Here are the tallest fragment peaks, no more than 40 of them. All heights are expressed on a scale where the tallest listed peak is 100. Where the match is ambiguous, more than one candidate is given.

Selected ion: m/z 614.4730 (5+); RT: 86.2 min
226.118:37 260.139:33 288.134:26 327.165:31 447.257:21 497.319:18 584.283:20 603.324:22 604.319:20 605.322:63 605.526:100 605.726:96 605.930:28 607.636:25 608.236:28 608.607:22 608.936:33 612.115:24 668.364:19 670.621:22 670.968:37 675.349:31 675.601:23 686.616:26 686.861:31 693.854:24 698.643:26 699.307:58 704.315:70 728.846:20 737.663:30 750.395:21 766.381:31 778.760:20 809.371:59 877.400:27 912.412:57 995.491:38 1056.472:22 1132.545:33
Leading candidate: PQTWADC(cam)VTWAC(cam)HHWHTQYSNNIR
P(correct): 90%
Molecular formula: C135H186N42O38S2 | Calculated monoisotopic mass: 3067.3355 Da | Mass error: -2.2 ppm | Share of listed intensity explained: 31% | Backbone bonds with an ion: 10 of 23 | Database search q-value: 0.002 | Source protein: Ubiquitin-like modifier-activating enzyme 1 (UBA1, P22314) | Location: 700-723 | Organism: Homo sapiens | Observed mass: 3067.329 Da | Residues the ladder does not order: P1-Q2, W4-A5, C7-V8, T9-W10, A11-W15, T17-Q18, S20-R24
Peaks accounted for:
226.118  b2
327.165  b3
584.283  b5
603.324  y5
608.607  y14^3+
699.307  b6
704.315  y16^3+
766.381  y6
912.412  y14^2+
995.491  y8
1132.545  y9

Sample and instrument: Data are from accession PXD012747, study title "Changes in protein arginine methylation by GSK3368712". Sample source (organism): Homo sapiens. Digestion of the proteins employed trypsin. Peptide fragmentation: HCD.